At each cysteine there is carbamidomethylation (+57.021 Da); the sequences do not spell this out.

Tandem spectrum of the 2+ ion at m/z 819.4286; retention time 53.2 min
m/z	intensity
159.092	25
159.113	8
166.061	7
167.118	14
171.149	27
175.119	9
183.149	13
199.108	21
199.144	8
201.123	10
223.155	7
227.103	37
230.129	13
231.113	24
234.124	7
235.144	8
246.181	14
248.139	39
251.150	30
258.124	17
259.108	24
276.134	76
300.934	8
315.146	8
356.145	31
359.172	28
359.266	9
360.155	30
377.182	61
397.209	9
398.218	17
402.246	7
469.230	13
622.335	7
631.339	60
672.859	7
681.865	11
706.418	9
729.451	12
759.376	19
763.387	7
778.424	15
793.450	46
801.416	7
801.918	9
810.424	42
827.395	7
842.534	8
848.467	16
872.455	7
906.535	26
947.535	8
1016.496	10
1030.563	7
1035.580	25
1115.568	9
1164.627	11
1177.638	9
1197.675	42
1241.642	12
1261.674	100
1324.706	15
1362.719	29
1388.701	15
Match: QFTPEEISSM[Oxidation]ILVK - high, 99%
Chemical formula: C73H120N16O24S
Error: +2.7 ppm
Explained intensity: 67%
Backbone bonds with an ion: 9 of 13
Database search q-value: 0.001
Fragment ions:
| m/z | ion |
|---|---|
| 199.108 | int. TP |
| 201.123 | int. IS |
| 227.103 | int. PE |
| 246.181 | y2 |
| 248.139 | a2 |
| 258.124 | b2-H2O |
| 259.108 | b2-NH3 |
| 276.134 | b2 |
| 356.145 | int. PEE |
| 359.172 | b3-H2O |
| 359.266 | y3 |
| 360.155 | b3-NH3 |
| 377.182 | b3 |
| 469.230 | int. PEEI |
| 622.335 | y11-H2O^2 |
| 631.339 | y11^2 |
| 672.859 | y12-H2O^2 |
| 681.865 | y12^2 |
| 706.418 | y6 |
| 729.451 | y7-CH4SO |
| 793.450 | y7 |
| 810.424 | precursor-H2O^2 |
| 827.395 | b7-H2O |
| 842.534 | y8-CH4SO |
| 906.535 | y8 |
| 1035.580 | y9 |
| 1164.627 | y10 |
| 1197.675 | y11-CH4SO |
| 1261.674 | y11 |
| 1362.719 | y12 |

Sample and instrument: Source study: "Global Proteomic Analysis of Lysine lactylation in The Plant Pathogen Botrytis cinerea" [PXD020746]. Proteome-wide survey of lysine lactylation in the necrotrophic plant pathogen Botrytis cinerea. Mycelial proteins from a pooled set of cultures were digested, lactylated peptides were enriched with a pan anti-lactyllysine antibody and identified by LC-MS/MS; there is no comparison between conditions. Sample details: organism: Botrytis cinerea; strain: B05.10; material: mycelium; genotype: wild type; medium: YEPD; extract: anti-lactyllysine enriched tryptic peptides. Enzyme used for proteolysis: trypsin. The peptide ions were fragmented by HCD; the mass spectrometer was Q Exactive HF.